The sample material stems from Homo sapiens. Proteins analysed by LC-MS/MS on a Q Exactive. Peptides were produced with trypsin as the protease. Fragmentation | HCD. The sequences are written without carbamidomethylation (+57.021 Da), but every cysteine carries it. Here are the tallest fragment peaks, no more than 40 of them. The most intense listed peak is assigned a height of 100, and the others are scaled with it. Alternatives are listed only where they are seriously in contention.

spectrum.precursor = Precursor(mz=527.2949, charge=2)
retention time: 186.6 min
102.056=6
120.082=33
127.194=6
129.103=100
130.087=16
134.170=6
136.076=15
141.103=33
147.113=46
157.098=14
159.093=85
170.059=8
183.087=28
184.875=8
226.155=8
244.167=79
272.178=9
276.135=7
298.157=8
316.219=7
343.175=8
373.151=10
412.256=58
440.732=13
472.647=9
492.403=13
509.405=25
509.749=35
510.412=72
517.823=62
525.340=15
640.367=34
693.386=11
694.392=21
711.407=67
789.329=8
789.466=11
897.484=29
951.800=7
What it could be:
1. [Carbamyl]-IWADIPAPK	secure
Molecular formula: C50H76N12O13
Share of listed intensity explained: 56%
Fragment assignments: 147.113 y1+ | 244.167 y2+ | 412.256 y4+ | 525.340 y5+ | 640.367 y6+ | 711.407 y7+ | 897.484 y8+ | 157.098 b1+ | 343.175 b2+ | 130.087 y1-NH3+ | 226.155 y2-H2O+ | 440.732 y8-NH3++ | 129.103 a1+ | 373.151 int. WAD | 159.093 W immonium